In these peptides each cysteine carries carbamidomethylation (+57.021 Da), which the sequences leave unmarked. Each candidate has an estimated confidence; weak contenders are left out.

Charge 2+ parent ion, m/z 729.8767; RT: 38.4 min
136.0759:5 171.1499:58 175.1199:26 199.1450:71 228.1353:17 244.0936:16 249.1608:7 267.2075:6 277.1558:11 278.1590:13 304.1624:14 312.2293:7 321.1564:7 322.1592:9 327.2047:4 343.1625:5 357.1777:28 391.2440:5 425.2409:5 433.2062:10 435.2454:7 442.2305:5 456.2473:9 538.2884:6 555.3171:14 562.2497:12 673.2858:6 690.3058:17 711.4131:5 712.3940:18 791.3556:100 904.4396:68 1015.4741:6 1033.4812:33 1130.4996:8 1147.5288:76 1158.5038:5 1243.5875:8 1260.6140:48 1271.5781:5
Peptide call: VVINEITQEEER [99%]
Molecular formula: C61H103N17O24; Theoretical neutral mass: 1457.7362 Da; Mass error: +1.8 ppm; Explained intensity: 85%; Cleavages seen: 10 of 11; Protein: Anoctamin-6 (ANO6, Q4KMQ2); Location: 429-440; Protein's organism: Homo sapiens; Precursor neutral mass: 1457.739 Da
Assignments:
171.1499,a2
175.1199,y1
199.1450,b2
228.1353,internal IN
244.0936,internal NE
304.1624,y2
312.2293,b3
327.2047,internal VIN
357.1777,internal INE
433.2062,y3
456.2473,internal VINE
538.2884,b5-NH3
555.3171,b5
562.2497,y4
673.2858,y5-NH3
690.3058,y5
791.3556,y6
904.4396,y7
1015.4741,y8-H2O
1033.4812,y8
1130.4996,y9-NH3
1147.5288,y9
1243.5875,y10-NH3
1260.6140,y10

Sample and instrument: Sample from Homo sapiens. MS/MS fragmentation: HCD.